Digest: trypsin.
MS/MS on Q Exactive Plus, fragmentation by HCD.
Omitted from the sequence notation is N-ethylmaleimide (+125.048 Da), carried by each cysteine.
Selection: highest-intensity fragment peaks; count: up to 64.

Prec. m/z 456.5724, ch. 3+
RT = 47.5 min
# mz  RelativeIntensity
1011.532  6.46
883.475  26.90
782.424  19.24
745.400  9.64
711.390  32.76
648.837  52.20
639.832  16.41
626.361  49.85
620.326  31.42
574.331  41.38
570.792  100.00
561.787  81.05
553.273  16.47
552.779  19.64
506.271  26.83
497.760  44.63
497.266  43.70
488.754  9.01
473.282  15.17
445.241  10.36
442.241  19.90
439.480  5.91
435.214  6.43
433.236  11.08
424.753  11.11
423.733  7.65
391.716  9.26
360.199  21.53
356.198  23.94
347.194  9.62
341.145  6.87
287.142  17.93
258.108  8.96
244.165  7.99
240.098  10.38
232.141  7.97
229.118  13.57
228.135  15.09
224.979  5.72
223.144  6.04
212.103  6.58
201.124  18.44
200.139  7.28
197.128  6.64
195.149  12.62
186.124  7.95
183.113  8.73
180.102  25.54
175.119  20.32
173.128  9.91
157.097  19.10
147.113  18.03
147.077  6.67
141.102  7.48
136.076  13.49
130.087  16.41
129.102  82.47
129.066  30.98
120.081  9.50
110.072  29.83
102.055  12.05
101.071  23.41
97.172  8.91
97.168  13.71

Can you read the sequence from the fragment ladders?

Converting the precursor at m/z 456.5724 (3+) to neutral mass gives 1366.695 Da.

y series, reading in from the C-terminus, initial value water plus a proton (19.018):
y1 175.119: +156.101 = R
y2 232.141: +57.022 = G
y3 360.199: +128.058 = Q
y4 473.282: +113.083 = L/I
y5 574.331: +101.049 = T
y6 711.390: +137.059 = H
y7 782.424: +71.034 = A
y8 883.475: +101.051 = T
y9 1011.532: +128.057 = Q
MH+ minus the last y ion: 356.17 = maybe C(+125.05) + K; order not shown

b series from the N-terminal end, starting value H+ (1.007):
b 129.066: +128.059 = maybe Q, or A + G; order not shown
b 228.135: +99.069 = V

Joining the ladders at b 228.135 and y 1011.532: 129.04 = a gap consistent with E

Combined: <gap 128.059>V<gap 129.04>QTAHTLQGR. These steps give only the mass of each gap. L is written for L/I.

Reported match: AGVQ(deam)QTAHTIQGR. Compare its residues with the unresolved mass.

Gap 128.059 -> AG (128.059)
Gap 129.04 -> Q(deam) (129.043)
The whole peptide comes to 1366.695 Da, against 1366.695 measured.

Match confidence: 0.99
Annotated peaks:
175.12 → y1+
232.14 → y2+
360.20 → y3+
473.28 → y4+
574.33 → y5+
711.39 → y6+
356.20 → y6++
782.42 → y7+
391.72 → y7++
883.48 → y8+
442.24 → y8++
1011.53 → y9+
506.27 → y9++
570.79 → y10++
620.33 → y11++
648.84 → y12++
129.07 → b2+
228.14 → b3+
347.19 → y6-H2O++
433.24 → y8-H2O++
497.27 → y9-H2O++
497.76 → y9-NH3++
561.79 → y10-H2O++
639.83 → y12-H2O++
101.07 → a2+
200.14 → a3+
129.10 → internal GV-CO
157.10 → internal GV
201.12 → internal VQ(deam)-CO
229.12 → internal VQ(deam)
258.11 → internal Q(deam)Q
110.07 → imm. H